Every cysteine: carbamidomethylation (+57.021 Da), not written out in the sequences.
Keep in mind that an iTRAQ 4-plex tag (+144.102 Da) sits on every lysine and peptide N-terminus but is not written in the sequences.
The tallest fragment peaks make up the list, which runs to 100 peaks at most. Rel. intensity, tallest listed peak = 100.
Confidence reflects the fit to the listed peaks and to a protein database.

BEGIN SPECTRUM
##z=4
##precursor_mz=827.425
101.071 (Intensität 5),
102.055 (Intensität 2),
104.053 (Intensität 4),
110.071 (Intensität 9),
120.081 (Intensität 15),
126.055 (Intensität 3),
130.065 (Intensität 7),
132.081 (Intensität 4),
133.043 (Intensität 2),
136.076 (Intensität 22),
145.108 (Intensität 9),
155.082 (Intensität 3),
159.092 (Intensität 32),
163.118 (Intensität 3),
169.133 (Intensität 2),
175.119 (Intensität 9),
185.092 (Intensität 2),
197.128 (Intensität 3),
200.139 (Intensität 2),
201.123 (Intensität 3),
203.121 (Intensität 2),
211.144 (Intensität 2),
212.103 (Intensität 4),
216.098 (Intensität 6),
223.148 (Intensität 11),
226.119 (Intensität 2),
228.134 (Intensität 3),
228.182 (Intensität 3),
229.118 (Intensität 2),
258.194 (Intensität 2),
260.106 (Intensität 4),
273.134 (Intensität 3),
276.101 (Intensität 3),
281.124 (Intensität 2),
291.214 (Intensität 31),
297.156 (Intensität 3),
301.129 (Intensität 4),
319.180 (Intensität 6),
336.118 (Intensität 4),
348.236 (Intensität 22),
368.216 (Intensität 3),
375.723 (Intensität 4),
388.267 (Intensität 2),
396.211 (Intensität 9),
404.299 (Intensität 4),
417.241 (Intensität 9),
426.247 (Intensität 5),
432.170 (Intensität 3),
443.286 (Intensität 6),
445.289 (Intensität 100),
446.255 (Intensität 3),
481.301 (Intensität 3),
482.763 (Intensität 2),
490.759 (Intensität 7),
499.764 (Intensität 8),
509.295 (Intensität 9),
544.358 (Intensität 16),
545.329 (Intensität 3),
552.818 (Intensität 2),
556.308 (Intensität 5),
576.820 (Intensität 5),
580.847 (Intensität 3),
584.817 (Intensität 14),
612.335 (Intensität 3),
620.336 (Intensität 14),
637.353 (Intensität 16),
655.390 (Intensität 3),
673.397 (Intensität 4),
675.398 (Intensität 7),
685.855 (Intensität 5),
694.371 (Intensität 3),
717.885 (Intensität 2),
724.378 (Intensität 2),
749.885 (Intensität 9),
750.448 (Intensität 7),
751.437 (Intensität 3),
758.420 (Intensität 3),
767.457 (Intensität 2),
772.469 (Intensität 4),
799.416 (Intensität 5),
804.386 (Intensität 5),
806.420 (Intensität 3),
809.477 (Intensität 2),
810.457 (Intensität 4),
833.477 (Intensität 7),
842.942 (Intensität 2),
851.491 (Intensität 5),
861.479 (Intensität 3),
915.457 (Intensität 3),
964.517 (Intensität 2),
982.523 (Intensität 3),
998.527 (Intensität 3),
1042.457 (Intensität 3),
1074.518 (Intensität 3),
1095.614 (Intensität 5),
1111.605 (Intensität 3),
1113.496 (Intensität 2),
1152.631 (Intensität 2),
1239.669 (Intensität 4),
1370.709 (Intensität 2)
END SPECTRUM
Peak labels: {"101.071": "imm(Q)", "104.053": "imm(M)", "110.071": "imm(H)", "136.076": "imm(Y)", "145.108": "whole tag", "155.082": "PG internal", "159.092": "imm(W)", "169.133": "VP-CO internal", "197.128": "VP internal", "200.139": "QV-CO internal", "201.123": "DL-CO internal", "216.098": "SQ internal", "223.148": "y3++", "228.134": "QV internal", "229.118": "DL internal", "260.106": "MQ internal", "273.134": "NW-CO internal", "291.214": "y1", "301.129": "NW internal", "319.180": "b5++", "336.118": "YGD internal", "348.236": "y2", "368.216": "a3", "375.723": "b6++", "396.211": "b3", "417.241": "b7-H2O++", "426.247": "b7++", "432.170": "NWM internal", "445.289": "y3", "481.301": "a4", "490.759": "b8-H2O++", "499.764": "b8++", "509.295": "b4", "544.358": "y4", "556.308": "b9++", "584.817": "b10++", "620.336": "b11++", "637.353": "b5", "675.398": "y5", "685.855": "b12++", "749.885": "b13++", "799.416": "b14++", "833.477": "b7-H2O", "842.942": "b15++", "851.491": "b7", "861.479": "y6", "998.527": "b8", "1074.518": "b19++", "1111.605": "b9", "1239.669": "b11", "1370.709": "b12"}
Candidates, best first: {"GGHLQLTM(ox)LGAMQVSQYGDLANWMVPGK": "90%", "GGHLQLTMLGAM(ox)QVSQYGDLANWMVPGK": "5%"}
Molecular formula: C140[13C]6H232N38[15N]2O41S3 | Monoisotopic mass: 3305.6603 Da | Matched intensity: 73% | Backbone bonds with an ion: 20 of 27 | Precursor neutral mass: 3305.671 Da | Order taken from the database: G1-H3, Q16-D19, L20-N22

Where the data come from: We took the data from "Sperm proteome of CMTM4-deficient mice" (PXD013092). Origin (species): Mus musculus. Sample conditions: material: sperm; itraq mix: Cmtm4 knockout and wild type. Proteolytic enzyme: trypsin. MS used: Q Exactive.